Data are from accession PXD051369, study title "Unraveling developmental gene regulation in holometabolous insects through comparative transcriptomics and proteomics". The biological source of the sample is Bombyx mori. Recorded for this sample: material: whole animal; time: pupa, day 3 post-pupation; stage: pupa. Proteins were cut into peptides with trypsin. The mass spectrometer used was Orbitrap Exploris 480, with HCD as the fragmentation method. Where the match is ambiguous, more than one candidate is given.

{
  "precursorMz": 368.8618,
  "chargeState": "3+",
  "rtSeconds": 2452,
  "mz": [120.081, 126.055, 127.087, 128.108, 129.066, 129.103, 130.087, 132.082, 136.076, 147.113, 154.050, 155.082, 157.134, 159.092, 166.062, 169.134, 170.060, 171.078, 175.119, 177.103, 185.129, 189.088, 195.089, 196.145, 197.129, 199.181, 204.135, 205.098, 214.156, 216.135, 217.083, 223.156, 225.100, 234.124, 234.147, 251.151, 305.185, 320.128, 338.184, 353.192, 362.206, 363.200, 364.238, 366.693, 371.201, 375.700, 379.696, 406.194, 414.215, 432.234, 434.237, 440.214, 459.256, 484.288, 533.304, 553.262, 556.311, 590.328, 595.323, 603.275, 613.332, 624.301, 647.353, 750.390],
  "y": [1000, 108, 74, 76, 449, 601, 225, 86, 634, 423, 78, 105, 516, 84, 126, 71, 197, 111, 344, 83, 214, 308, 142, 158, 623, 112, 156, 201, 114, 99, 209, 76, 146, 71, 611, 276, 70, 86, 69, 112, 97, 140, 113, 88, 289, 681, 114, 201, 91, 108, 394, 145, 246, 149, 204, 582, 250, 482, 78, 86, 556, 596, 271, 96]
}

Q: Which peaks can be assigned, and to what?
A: 129.103 y1-H2O | 130.087 y1-NH3 | 136.076 immonium Y | 147.113 y1 | 177.103 y3-H2O++ | 214.156 a2 | 216.135 y2-H2O | 234.147 y2 | 338.184 int(LHS) | 353.192 y3-H2O | 371.201 y3 | 379.696 y6-H2O++ | 414.215 int(YLH) | 440.214 b4-H2O | 484.288 y4 | 603.275 b5-H2O | 647.353 y5

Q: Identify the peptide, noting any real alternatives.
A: QISEYLHSK
P(correct): 99%

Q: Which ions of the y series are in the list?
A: y1, y2, y3, y4 and y5.